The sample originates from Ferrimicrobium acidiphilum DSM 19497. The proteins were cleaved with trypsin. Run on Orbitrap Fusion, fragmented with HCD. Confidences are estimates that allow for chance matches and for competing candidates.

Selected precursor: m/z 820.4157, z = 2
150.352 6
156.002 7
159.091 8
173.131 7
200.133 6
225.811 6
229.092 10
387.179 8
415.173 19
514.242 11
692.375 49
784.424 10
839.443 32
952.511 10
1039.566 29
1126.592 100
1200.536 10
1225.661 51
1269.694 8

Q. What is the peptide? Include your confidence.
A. NGGWVSSLFPVSFSR (prob. 99%)

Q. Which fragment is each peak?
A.
692.38  y6
839.44  y7
1039.57  y9
1126.59  y10
1225.66  y11
229.09  b3
415.17  b4
514.24  b5
387.18  a4
159.09  W immonium